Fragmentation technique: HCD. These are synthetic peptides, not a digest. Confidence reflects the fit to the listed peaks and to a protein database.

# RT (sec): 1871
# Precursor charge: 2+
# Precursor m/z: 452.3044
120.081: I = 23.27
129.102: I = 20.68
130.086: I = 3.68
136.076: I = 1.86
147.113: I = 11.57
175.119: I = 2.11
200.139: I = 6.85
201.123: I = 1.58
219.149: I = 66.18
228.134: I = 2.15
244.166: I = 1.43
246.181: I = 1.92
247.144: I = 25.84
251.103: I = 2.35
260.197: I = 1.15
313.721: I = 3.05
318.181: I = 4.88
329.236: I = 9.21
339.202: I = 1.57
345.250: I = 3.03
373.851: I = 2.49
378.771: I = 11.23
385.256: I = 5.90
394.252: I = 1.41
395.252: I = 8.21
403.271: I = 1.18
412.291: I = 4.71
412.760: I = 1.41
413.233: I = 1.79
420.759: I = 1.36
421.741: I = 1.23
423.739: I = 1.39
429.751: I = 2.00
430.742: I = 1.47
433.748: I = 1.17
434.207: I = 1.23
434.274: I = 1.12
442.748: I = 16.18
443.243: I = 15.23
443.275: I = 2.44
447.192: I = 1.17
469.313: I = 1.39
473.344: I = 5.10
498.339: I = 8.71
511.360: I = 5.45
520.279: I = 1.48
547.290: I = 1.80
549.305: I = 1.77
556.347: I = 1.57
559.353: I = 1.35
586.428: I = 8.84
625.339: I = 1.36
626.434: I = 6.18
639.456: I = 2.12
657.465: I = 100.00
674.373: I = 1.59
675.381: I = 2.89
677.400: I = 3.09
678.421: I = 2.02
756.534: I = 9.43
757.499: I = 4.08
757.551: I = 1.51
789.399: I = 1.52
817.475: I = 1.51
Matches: {"FVALKVVK": "99%"}
Modified residues: none | Intensity explained: 69% | Cleavages seen: 7 of 7 | Measured neutral mass: 902.594 Da
Marked peaks: y1 +K = 147.113, y2 +V = 246.181, y3 +V = 345.250, y4 +K = 473.344, y5 +L = 586.428, y6 +A = 657.465, y6++ = 329.236, y7 +V = 756.534, y7++ = 378.771, b2 +FV = 247.144, b3 +A = 318.181, b7 = 757.499, y1-H2O = 129.102, y1-NH3 = 130.086, a2 = 219.149, int VALK = 412.291, Imm-F = 120.081